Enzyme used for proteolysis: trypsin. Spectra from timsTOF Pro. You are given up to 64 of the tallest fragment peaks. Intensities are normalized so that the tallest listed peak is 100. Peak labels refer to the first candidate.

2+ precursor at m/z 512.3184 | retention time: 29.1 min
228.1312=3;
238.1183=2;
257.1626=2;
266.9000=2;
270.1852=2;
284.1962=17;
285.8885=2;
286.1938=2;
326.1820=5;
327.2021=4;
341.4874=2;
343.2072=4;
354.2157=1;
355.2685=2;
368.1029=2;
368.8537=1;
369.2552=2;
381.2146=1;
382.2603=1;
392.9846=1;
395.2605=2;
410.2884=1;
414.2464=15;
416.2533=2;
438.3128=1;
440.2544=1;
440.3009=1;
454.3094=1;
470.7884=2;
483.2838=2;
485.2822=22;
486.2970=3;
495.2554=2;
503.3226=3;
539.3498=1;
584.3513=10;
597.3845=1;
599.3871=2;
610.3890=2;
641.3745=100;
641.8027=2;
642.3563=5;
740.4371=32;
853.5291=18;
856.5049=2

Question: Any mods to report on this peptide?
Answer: None.

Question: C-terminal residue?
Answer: It is arginine (R).

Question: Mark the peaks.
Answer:
* 343.21 = y3
* 414.25 = y4
* 485.28 = y5
* 584.35 = y6
* 641.37 = y7
* 740.44 = y8
* 853.53 = y9
* 284.20 = b3
* 539.35 = b6
* 610.39 = b7
* 326.18 = y3-NH3
* 503.32 = parent-H2O++
* 327.20 = int. VGVA

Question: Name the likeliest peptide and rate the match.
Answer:
1. AVLVGVAAPAR: 0.99

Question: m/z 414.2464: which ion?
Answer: The signal at m/z 414.2464 corresponds to y4, namely the last 4 residues (APAR), charge 1+.

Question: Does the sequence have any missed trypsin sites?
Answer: None.

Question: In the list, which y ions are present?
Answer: y3, y4, y5, y6, y7, y8 and y9.